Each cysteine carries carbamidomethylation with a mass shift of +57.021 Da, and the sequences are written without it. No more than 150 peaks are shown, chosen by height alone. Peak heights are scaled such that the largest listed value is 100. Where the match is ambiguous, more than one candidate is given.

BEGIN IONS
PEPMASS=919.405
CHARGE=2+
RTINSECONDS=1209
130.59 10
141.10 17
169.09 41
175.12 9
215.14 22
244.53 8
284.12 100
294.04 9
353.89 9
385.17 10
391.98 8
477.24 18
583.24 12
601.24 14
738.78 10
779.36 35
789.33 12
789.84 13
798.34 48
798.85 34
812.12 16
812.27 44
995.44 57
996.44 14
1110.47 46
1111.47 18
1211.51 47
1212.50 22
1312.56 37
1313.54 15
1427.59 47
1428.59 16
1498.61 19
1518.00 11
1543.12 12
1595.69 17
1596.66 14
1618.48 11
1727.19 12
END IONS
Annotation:
175.12,y1
215.14,a2
284.12,PAD internal
385.17,PADT internal
477.24,y4
601.24,PADTTD internal
779.36,y7
789.33,y15-H2O++
789.84,y15-NH3++
798.34,y15++
798.85,y15++ iso1
995.44,y9
996.44,y9 iso1
1110.47,y10
1111.47,y10 iso1
1211.51,y11
1312.56,y12
1427.59,y13
1428.59,y13 iso1
1498.61,y14
1595.69,y15
Best hit: ELPADTTDSESNTTSNR
Confidence: 99%
Competing matches: none in contention
Modified residues: none
Chemical formula: C71H116N22O35
Calculated mass: 1836.7973 Da
Protein's organism: Phaeodactylum tricornutum
Observed mass: 1836.795 Da
Order not fixed by the main ion series: E1-L2, S9-E10, S11-T13, T14-N16

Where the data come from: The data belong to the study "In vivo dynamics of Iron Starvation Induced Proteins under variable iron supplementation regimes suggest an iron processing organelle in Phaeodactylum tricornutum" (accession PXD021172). The sample is from Phaeodactylum tricornutum. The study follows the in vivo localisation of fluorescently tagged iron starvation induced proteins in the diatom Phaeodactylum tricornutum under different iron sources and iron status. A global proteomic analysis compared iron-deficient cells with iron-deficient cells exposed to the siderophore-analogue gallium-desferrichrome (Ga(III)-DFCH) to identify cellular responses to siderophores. The enzyme used for digestion was trypsin. The mass spectrometer used for acquisition was Q Exactive Plus.